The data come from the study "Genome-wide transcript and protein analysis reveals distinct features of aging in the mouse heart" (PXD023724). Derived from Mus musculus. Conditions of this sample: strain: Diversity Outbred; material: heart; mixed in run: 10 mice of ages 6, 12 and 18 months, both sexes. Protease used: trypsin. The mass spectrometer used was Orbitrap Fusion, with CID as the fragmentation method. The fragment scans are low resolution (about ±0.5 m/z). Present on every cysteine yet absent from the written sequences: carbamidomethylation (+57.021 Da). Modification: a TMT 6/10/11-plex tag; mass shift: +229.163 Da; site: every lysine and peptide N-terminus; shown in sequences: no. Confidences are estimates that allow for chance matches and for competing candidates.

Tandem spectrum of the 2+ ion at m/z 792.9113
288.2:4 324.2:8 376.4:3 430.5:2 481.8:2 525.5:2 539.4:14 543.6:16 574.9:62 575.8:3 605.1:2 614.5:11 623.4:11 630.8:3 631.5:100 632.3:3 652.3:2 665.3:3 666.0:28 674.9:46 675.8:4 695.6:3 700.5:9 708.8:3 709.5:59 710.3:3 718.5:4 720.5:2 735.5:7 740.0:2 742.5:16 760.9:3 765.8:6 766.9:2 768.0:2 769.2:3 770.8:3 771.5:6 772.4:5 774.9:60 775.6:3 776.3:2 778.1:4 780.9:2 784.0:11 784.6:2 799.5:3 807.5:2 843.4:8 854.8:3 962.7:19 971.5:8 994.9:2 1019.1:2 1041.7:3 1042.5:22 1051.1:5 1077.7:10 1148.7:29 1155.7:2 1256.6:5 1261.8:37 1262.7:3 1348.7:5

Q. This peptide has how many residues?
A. 13 residues long.

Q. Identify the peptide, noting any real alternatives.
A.
1) VTIAQGYDALSSM	99%

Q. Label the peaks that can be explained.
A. b10 1261.8 | b9 1148.7 | y10 1042.5 | b7 962.7 | b3 543.6 | b5 742.5 | precursor-H2O 2+ 784.0 | y6 623.4 | b4 614.5 | b8 1077.7 | y9 971.5 | y8 843.4 | y3 324.2 | a6 771.5 | b11 1348.7 | y12 1256.6 | b6 799.5 | b10 13C 1262.7 | b3-H2O 525.5

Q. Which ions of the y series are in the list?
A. y3, y6, y8, y9, y10 and y12.

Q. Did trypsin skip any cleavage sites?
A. There are none.

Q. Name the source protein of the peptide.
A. NAD(P) transhydrogenase, mitochondrial (Nnt, Q61941), residues 183 to 195 (shared; other genes: 1).